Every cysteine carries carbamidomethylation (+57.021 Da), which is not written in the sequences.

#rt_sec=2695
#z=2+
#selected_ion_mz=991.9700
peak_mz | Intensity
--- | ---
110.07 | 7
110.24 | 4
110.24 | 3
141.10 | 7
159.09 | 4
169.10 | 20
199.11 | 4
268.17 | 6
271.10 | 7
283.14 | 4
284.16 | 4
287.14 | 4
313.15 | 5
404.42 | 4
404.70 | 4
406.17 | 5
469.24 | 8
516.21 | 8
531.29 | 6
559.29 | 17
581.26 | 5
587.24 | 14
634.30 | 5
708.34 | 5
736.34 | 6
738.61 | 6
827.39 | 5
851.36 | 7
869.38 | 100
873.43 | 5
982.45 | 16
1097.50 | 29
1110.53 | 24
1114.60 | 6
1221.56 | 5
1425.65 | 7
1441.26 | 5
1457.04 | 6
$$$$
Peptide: PAVSGFWQGALPGQAGTSHD (prob. 0.90)
PTMs: none
Theoretical neutral mass: 1981.9282 Da
Source protein: Transcriptional enhancer factor TEF-3 (TEAD4, Q15561)
Position in protein: 157-176
Organism: Homo sapiens
Stretches of unproven order: P1-A2, S4-F6, W7-Q8, G9-A10, P12-Q14, G16-S18, H19-D20
What each peak is: Imm-H at 110.07, a2 at 141.10, Imm-W at 159.09, b2 at 169.10, b3 at 268.17, y2 at 271.10, int(PGQ) at 283.14, y5 at 516.21, a6 at 531.29, b6 at 559.29, y6 at 587.24, y9-H2O at 851.36, y9 at 869.38, b8 at 873.43, y10 at 982.45, y12 at 1110.53, y13-NH3 at 1221.56

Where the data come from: This one is from Homo sapiens. Method used for fragmentation: HCD.